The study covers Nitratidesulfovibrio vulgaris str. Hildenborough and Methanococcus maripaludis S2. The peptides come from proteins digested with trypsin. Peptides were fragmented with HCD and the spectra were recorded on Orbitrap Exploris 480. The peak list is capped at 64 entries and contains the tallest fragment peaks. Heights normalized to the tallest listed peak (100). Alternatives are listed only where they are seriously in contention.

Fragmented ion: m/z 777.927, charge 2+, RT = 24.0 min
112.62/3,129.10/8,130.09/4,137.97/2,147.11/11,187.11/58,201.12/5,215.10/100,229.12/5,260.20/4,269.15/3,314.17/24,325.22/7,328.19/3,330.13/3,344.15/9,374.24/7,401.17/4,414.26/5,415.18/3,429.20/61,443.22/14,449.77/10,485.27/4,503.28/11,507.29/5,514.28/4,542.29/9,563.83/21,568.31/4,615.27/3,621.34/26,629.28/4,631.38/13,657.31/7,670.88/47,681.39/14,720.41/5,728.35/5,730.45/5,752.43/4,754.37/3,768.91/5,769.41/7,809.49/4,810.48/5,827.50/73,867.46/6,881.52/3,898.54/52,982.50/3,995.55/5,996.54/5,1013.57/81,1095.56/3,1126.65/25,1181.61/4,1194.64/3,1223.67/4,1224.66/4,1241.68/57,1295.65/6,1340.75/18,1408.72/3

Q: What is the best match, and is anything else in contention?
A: {"DVVDIDAPVKENLK": 0.99}

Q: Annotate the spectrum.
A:
y1-H2O	129.10
y1-NH3	130.09
y1	147.11
a2	187.11
int. DI-CO	201.12
b2	215.10
int. DI	229.12
y2	260.20
b3	314.17
int. PVK	325.22
int. VDI	328.19
int. DID	344.15
y3	374.24
y7++	414.26
int. DIDA	415.18
b4	429.20
int. VDID	443.22
y8++	449.77
y4-H2O	485.27
y4	503.28
y9++	507.29
b5	542.29
y10++	563.83
int. PVKEN	568.31
y11++	621.34
y5	631.38
b6	657.31
y12++	670.88
int. PVKENL	681.39
y13++	720.41
b7	728.35
y6	730.45
prec-H2O++	768.91
prec-NH3++	769.41
y7-H2O	809.49
y7-NH3	810.48
y7	827.50
y8	898.54
y9-H2O	995.55
y9-NH3	996.54
y9	1013.57
y10	1126.65
b11	1181.61
y11-H2O	1223.67
y11-NH3	1224.66
y11	1241.68
b12	1295.65
y12	1340.75

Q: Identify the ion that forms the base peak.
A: The peak at m/z 215.10 is the ion b2, which here means the first 2 residues (DV), charge 1+.